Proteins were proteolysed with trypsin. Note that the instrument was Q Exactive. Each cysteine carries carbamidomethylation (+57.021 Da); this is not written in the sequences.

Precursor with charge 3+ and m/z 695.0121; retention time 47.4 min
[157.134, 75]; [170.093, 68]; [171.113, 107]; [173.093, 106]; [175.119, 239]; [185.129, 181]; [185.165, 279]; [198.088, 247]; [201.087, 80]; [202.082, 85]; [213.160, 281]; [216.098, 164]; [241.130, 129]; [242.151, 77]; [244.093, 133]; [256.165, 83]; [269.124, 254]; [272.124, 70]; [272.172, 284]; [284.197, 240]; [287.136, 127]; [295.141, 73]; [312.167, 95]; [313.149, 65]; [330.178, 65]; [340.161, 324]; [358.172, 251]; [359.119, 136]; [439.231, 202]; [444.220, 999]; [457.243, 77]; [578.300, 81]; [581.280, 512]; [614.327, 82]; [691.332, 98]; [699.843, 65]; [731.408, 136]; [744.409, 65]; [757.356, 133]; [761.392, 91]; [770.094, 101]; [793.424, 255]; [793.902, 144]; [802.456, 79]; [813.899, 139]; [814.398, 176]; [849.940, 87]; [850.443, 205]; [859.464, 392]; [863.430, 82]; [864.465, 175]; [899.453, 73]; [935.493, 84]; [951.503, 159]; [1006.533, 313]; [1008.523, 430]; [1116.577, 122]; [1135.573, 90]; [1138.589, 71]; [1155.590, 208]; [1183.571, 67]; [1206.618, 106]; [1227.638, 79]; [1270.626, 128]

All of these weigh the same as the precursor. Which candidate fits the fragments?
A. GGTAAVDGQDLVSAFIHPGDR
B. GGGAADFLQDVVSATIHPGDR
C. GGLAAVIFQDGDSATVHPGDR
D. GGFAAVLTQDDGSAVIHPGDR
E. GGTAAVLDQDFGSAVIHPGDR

The answer is E.

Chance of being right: 99%
Matched peaks: 175.12 y1, 444.22 y4, 581.28 y5, 864.47 y8, 951.50 y9, 1008.52 y10, 1155.59 y11, 578.30 y11^2, 1270.63 y12, 699.84 y13^2, 757.36 y14^2, 813.90 y15^2, 863.43 y16^2, 216.10 b3, 287.14 b4, 358.17 b5, 457.24 b6, 691.33 y13-17^2, 198.09 b3-18, 269.12 b4-18, 340.16 b5-18, 439.23 b6-18, 330.18 a5, 171.11 internal-AV, 173.09 internal-TA, 185.17 internal-VL-28, 213.16 internal-VL, 242.15 internal-AAV, 244.09 internal-DQ, 284.20 internal-AVL, 359.12 internal-DQD, 814.40 y15^2+i
Another precursor seems to contribute: LAAEFGATDIVAGR (2+, m/z 695.87): 185.13 b2, 256.17 b3, 731.41 y7, 859.46 y9, 1006.53 y10, 1135.57 y11, 1206.62 y12